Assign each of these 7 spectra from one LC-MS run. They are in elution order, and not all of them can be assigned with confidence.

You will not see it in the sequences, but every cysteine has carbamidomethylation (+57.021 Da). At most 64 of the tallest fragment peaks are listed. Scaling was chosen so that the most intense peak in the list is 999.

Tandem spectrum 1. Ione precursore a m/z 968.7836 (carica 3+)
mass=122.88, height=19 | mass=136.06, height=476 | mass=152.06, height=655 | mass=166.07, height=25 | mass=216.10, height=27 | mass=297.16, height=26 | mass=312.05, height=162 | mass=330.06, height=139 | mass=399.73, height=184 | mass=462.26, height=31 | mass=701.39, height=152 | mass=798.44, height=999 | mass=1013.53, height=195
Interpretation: TKDQPDGSSLS(+79.97)PAQSPSQSQPPAASSLR
Confidence: 0.20
Competing matches: TKDQPDGSSLSPAQS(+79.97)PSQSQPPAASSLR [0.20]; T(+79.97)KDQPDGSSLSPAQSPSQSQPPAASSLR [0.05]
Peak identities, assuming the first:
- y(8), 798.44
- y(10), 1013.53
- y(8)^2, 399.73
- y(7), 701.39
- y(4), 462.26
- int. QS, 216.10
- int. PAQ, 297.16

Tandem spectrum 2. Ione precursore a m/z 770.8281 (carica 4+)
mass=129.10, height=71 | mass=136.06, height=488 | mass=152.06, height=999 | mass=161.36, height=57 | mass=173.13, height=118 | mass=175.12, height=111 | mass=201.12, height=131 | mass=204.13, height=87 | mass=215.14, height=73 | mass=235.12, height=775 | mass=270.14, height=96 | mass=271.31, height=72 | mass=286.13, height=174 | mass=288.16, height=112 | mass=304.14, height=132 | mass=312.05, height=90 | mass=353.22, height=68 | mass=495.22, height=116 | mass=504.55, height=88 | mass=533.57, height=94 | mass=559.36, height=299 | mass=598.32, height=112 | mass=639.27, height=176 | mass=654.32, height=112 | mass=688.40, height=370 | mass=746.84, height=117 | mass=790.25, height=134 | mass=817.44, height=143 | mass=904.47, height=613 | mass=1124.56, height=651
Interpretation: HPS(+79.97)PQS(+79.97)PDRGVPGHSMEGYSEEASLLR
Confidence: 0.65
Competing matches: HPS(+79.97)PQSPDRGVPGHS(+79.97)MEGYSEEASLLR [0.15]; HPSPQS(+79.97)PDRGVPGHS(+79.97)MEGYSEEASLLR [0.05]
Protein match: Synaptopodin (SYNPO, Q8N3V7)
Peak identities, assuming the first:
- b(2), 235.12
- y(10), 1124.56
- y(8), 904.47
- y(6), 688.40
- y(5), 559.36
- y(7), 817.44
- b(3)-H3PO4, 304.14
- int. SL, 201.12
- int. SL-CO, 173.13
- y(1), 175.12

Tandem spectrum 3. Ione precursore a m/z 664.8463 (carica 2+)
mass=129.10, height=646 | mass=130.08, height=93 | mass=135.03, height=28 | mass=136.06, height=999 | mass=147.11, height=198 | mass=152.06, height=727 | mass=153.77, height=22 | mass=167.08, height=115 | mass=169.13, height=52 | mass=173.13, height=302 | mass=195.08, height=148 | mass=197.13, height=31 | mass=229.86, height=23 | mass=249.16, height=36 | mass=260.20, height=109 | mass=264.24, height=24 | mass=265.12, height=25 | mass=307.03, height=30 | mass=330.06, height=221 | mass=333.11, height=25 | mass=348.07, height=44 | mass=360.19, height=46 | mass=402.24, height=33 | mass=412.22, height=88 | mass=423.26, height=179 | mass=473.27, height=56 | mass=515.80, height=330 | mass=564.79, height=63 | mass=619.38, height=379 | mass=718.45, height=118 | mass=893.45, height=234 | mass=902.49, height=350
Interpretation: SIKS(+79.97)DVPVYLK
Confidence: 0.99
Cleavages seen: 6 of 10; Protein match: Centrosomal protein of 170 kDa (CEP170, Q5SW79)
Peak identities:
- y(1)-H2O, 129.10
- y(5), 619.38
- y(8)-H3PO4, 902.49
- y(9)-H3PO4^2, 515.80
- a(2), 173.13
- y(1), 147.11
- y(3), 423.26
- y(6), 718.45
- y(2), 260.20
- y(9)^2, 564.79
- int. PVYL, 473.27
- int. PVY, 360.19

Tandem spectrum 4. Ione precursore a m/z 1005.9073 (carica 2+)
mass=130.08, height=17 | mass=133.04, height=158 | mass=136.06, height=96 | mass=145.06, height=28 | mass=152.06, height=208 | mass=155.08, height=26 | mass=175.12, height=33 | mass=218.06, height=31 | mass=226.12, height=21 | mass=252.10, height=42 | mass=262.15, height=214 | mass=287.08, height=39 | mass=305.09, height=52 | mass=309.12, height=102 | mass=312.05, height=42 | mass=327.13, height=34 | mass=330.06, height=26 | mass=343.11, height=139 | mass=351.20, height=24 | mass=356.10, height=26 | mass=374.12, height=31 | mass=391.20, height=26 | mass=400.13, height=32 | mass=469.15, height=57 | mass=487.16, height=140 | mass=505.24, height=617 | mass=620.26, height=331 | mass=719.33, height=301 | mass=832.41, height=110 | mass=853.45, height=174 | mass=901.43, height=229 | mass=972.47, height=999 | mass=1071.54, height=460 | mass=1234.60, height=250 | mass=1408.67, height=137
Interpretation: EACGSSSYVAS(+79.97)IVDGGESR
Confidence: 0.99
Cleavages seen: 7 of 18
Peak identities:
- y(10)-H3PO4, 972.47
- y(5), 505.24
- y(11)-H3PO4, 1071.54
- y(6), 620.26
- y(7), 719.33
- y(12)-H3PO4, 1234.60
- y(9)-H3PO4, 901.43
- y(2), 262.15
- immonium C(cam), 133.04
- b(5)-H2O, 487.16
- b(3)-H2O, 343.11
- y(14)-H3PO4, 1408.67
- y(8), 832.41
- int. CGS, 305.09
- int. CGS-H2O, 287.08
- y(1), 175.12
- b(4)-H2O, 400.13
- int. CG, 218.06
- int. GS, 145.06
- y(3), 391.20

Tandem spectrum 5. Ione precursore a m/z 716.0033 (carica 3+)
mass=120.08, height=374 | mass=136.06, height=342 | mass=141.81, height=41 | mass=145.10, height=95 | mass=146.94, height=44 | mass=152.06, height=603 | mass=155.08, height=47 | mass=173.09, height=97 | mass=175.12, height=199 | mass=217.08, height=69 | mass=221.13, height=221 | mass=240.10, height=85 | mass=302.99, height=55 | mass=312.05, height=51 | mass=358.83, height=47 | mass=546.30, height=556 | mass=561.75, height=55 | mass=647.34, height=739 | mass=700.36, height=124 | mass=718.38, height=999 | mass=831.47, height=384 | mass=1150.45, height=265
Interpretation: ATSEIFHS(+79.97)QSFLATGSNLR
Confidence: 0.55
Competing matches: ATS(+79.97)EIFHSQSFLATGSNLR [0.15]; ATSEIFHSQS(+79.97)FLATGSNLR [0.10]
Protein match: Septin-10 (SEPTIN10, Q9P0V9)
Peak identities, assuming the first:
- y(7), 718.38
- y(6), 647.34
- y(5), 546.30
- y(8), 831.47
- immonium F, 120.08
- b(10)-H2O, 1150.45
- y(1), 175.12
- y(7)-H2O, 700.36
- b(2), 173.09
- a(2), 145.10
- int. SE, 217.08
- b(2)-H2O, 155.08

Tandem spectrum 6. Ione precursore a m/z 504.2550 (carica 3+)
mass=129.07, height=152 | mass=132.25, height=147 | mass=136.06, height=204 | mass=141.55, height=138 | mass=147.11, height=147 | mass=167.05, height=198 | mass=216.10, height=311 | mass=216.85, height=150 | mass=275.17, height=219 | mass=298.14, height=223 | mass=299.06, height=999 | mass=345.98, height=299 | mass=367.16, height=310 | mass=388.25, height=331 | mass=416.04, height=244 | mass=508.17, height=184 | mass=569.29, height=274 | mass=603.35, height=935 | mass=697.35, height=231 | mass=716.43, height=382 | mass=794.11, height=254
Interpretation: IDS(+79.97)LSAQLSQLQK
Confidence: 0.75
Competing matches: IDSLS(+79.97)AQLSQLQK [0.25]
Protein match: Prelamin-A/C (LMNA, P02545)
Peak identities, assuming the first:
- y(5), 603.35
- y(6), 716.43
- y(3), 388.25
- int. SQ, 216.10
- b(6)-H3PO4, 569.29
- b(7)-H3PO4, 697.35
- b(3)-H3PO4, 298.14
- y(2), 275.17
- y(1), 147.11

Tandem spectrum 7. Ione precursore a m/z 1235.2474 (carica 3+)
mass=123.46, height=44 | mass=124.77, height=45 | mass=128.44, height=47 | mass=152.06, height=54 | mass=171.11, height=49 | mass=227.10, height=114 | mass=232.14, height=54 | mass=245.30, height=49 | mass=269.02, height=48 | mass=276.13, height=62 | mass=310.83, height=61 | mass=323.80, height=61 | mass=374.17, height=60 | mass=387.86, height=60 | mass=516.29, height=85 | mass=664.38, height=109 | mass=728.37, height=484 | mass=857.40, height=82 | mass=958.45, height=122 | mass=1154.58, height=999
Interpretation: SLPVHTS(+79.97)PQNM(+15.99)LMFQQPEFQLPVTEPDINNR
Confidence: 0.35
Competing matches: S(+79.97)LPVHTSPQNM(+15.99)LMFQQPEFQLPVTEPDINNR [0.10]; S(+79.97)LPVHTSPQNMLM(+15.99)FQQPEFQLPVTEPDINNR [0.10]; SLPVHT(+79.97)SPQNM(+15.99)LMFQQPEFQLPVTEPDINNR [0.05]
Peak identities, assuming the first:
- y(10), 1154.58
- y(6), 728.37
- y(8), 958.45
- int. PE, 227.10
- y(4), 516.29
- y(7), 857.40
- int. FQ, 276.13
- int. PEF, 374.17

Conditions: The biological source of the sample is Homo sapiens. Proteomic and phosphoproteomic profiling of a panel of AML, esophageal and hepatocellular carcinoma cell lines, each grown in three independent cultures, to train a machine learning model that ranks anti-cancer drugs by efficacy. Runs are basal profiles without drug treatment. Peptides were produced with trypsin as the protease. The instrument used was Q Exactive Plus.